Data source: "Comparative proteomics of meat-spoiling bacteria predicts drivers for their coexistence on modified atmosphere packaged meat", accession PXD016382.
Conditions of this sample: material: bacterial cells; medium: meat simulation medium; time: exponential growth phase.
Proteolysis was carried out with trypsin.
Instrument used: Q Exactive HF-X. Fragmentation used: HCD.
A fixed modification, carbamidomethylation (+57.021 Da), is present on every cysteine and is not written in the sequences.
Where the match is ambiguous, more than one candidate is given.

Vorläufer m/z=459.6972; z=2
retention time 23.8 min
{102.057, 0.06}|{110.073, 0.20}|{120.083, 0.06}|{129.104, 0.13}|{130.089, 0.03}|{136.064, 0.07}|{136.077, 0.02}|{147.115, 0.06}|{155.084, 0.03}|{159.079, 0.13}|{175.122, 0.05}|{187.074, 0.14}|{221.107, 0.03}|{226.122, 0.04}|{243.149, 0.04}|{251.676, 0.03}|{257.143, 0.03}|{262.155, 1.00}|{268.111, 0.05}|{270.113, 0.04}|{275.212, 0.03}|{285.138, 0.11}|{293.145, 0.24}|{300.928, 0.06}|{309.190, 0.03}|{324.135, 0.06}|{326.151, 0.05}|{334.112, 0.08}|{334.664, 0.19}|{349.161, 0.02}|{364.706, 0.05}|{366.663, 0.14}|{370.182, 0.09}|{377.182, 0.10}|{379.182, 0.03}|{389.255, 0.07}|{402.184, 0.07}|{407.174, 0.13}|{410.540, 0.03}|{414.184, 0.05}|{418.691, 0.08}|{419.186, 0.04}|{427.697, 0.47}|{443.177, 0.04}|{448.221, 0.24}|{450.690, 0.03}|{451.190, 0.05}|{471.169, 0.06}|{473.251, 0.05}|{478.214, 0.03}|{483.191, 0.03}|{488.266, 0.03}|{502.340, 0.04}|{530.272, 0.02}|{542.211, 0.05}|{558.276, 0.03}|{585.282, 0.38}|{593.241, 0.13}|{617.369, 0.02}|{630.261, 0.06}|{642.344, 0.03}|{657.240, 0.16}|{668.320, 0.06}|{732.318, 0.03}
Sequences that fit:
1. DAM(+15.99)HADSR	99%
Elemental formula: C34H55N13O15S
Intensity explained: 72%
Bond coverage: 7 of 7
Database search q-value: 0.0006
Taxon: Carnobacterium divergens
Peptide ends: one end was not made by the enzyme
Peaks accounted for: 110.073: imm H; 159.079: a2; 175.122: y1; 187.074: b2; 262.155: y2; 270.113: b3-CH4SO; 293.145: y5 2+; 324.135: internal HAD; 334.112: b3; 334.664: y6-CH4SO 2+; 366.663: y6 2+; 370.182: y7-CH4SO 2+; 377.182: y3; 402.184: y7 2+; 407.174: b4-CH4SO; 427.697: precursor-CH4SO 2+; 443.177: a4; 448.221: y4; 450.690: precursor-H2O 2+; 471.169: b4; 478.214: b5-CH4SO; 542.211: b5; 585.282: y5; 593.241: b6-CH4SO; 657.240: b6; 668.320: y6-CH4SO; 732.318: y6